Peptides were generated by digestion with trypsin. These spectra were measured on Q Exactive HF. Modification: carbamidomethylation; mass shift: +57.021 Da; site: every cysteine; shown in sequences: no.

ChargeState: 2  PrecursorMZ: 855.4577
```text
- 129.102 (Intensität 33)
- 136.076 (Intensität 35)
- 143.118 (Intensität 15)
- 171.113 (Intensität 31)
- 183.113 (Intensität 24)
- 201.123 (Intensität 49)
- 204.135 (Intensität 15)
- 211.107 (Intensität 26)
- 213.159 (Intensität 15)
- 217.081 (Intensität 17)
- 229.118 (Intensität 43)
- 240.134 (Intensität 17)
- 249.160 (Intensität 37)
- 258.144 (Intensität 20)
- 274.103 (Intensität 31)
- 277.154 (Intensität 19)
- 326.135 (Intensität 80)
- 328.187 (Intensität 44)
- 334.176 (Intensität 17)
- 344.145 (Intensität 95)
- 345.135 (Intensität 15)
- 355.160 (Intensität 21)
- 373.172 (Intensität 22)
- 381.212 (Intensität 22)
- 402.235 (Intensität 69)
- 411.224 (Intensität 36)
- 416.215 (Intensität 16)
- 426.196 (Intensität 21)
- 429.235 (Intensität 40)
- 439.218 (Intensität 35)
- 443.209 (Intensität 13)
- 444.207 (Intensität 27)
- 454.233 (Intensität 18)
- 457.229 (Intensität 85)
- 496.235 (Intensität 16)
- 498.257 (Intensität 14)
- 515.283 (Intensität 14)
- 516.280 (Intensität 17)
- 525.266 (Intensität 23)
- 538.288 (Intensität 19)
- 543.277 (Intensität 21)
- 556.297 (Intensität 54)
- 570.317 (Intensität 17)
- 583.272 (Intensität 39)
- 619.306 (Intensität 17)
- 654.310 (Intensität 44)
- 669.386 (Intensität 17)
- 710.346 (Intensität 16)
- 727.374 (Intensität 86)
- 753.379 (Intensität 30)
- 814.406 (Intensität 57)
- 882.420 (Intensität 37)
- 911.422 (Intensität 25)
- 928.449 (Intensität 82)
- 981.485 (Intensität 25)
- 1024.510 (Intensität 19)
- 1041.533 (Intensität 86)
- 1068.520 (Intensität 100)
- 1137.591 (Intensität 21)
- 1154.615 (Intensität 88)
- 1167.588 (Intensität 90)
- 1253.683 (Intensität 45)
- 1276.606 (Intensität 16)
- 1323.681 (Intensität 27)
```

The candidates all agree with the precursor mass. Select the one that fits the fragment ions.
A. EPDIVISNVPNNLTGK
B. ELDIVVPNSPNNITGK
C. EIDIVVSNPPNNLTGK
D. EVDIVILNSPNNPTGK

D

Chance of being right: 0.99
Ion assignments: 129.10 -> y1-H2O, 201.12 -> a2, 204.14 -> y2, 211.11 -> b2-H2O, 213.16 -> int(IV), 229.12 -> b2, 326.14 -> b3-H2O, 328.19 -> int(VDI), 344.15 -> b3, 402.24 -> y4, 429.24 -> a4, 439.22 -> b4-H2O, 457.23 -> b4, 516.28 -> y5, 538.29 -> b5-H2O, 556.30 -> b5, 669.39 -> b6, 710.35 -> y7-NH3, 727.37 -> y7, 814.41 -> y8, 911.42 -> y9-NH3, 928.45 -> y9, 1024.51 -> y10-NH3, 1041.53 -> y10, 1137.59 -> y11-NH3, 1154.62 -> y11, 1253.68 -> y12
Probably co-isolated: VASEGVVSVEVASDFSK (2+, m/z 855.43): 171.11 -> b2, 258.14 -> b3, 381.21 -> y3, 444.21 -> b5, 543.28 -> b6, 583.27 -> y5, 654.31 -> y6, 753.38 -> y7, 882.42 -> y8, 981.49 -> y9, 1068.52 -> y10, 1167.59 -> y11, 1323.68 -> y13